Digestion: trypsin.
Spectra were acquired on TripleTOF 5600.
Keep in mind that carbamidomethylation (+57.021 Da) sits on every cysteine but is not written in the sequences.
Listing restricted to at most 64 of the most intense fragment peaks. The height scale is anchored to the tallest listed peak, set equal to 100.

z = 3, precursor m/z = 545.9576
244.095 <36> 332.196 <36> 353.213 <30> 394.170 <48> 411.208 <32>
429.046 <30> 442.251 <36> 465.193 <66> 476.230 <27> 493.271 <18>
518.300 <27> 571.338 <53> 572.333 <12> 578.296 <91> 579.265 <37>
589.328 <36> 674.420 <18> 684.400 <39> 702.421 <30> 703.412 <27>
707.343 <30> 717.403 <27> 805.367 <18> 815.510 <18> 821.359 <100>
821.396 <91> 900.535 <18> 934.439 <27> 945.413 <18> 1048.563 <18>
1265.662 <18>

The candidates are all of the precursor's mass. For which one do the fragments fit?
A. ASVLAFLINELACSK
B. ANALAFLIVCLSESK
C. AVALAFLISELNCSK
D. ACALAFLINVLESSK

The answer is A. Series b and y, matched ions: 8 for A, 1 for B, 1 for C and 0 for D.

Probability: 98%
Peak annotations:
y7: 821.40
y5: 578.30
y3: 394.17
b7-H2O: 684.40
int LAF: 332.20
b6: 589.33
b4-H2O: 353.21
b7: 702.42
y6: 707.34
b8: 815.51
y11: 1265.66